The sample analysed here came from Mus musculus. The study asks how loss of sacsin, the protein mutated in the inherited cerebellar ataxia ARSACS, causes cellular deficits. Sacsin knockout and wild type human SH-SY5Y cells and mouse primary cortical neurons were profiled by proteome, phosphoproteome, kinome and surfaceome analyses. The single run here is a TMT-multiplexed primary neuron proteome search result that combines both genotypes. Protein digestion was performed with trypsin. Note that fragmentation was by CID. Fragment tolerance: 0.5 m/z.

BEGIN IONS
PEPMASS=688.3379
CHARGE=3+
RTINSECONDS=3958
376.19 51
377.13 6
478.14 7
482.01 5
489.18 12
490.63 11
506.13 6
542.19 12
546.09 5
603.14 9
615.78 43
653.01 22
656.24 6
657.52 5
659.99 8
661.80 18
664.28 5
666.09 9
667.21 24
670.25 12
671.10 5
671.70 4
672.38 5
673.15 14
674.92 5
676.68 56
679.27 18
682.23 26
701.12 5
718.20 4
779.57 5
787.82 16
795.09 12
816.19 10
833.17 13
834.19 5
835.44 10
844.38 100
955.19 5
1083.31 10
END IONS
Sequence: (+229.16)-YLC(+57.02)EC(+57.02)QFDDNLK(+229.16)
How sure: confident
Alternatives: none found
Modified residues: a TMT 6/10/11-plex tag on the N-terminus, carbamidomethylation on C3, carbamidomethylation on C5 and a TMT 6/10/11-plex tag on K12
Elemental formula: C84[13C]8H141N19[15N]2O28S2
Theoretical neutral mass: 2061.9905 Da
Mass error: +0.6 ppm
Matched intensity: 65%
Cleavages seen: 10 of 11
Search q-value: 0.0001
From protein: Remodeling and spacing factor 1 (Rsf1, E9PWW9)
Protein positions: 130-141
Stretches of unproven order: Y1-L2
Ion assignments: y1 at 376.19; y1 13C at 377.13; y2 at 489.18; y6 2+ at 490.63; b2 at 506.13; b6 2+ at 542.19; y3 at 603.14; b7 2+ at 615.78; b8-H2O 2+ at 664.28; b3 at 666.09; b8 2+ at 673.15; parent-H2O 3+ at 682.23; y4-NH3 at 701.12; y4 at 718.20; b10 2+ at 787.82; b4 at 795.09; y5-NH3 at 816.19; y5 at 833.17; y5 13C at 834.19; b11-H2O 2+ or y11 2+ at 835.44; b11 2+ at 844.38; b5 at 955.19; b6 at 1083.31